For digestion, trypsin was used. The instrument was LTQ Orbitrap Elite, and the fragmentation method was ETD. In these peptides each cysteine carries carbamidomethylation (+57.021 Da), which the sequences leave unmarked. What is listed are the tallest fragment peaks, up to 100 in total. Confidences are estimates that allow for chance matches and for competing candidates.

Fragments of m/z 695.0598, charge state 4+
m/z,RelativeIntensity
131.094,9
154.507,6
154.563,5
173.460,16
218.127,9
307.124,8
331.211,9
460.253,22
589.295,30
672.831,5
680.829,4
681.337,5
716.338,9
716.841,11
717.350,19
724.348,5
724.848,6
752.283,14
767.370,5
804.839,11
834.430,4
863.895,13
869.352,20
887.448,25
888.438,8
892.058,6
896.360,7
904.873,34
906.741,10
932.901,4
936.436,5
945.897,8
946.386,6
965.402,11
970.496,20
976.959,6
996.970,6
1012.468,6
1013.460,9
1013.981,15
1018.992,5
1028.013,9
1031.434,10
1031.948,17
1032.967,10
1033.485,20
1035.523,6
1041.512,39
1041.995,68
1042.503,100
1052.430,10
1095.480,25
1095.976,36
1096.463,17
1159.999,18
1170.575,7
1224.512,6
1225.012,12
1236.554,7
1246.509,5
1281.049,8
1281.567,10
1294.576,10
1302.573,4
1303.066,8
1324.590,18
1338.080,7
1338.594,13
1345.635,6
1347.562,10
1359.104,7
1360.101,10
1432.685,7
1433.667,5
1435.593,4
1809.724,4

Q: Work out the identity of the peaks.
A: y8 887.448; z1 131.094; z2 218.127; z3 331.211; z4 460.253; z5 589.295; z6 717.350; z9 970.496; z11 1170.575; z13++ 672.831; z14++ 716.338; z17++ 863.895; z20++ 1013.981; z21++ 1042.503; z24++ 1236.554; z26+++ 892.058; c3 307.124; c7 752.283; c9 965.402; c10 1052.430; c12 1246.509; c13 1347.562; c16++ 804.839; c17++ 869.352; c18++ 904.873; c21++ 1031.434; c22++ 1095.480; c23++ 1159.999; c24++ 1224.512; c25++ 1281.049; c26++ 1324.590; z14+H 1432.685; z14++ isotope 716.841; c22++ isotope 1095.976; c24++ isotope 1225.012

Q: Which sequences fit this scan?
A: SSDDSWGRGSHGTSSSEAVPGQEELSK
Est. probability: 99%
Other contenders: n/a

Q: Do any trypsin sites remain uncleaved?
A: Yes; the enzyme missed 1, after R8.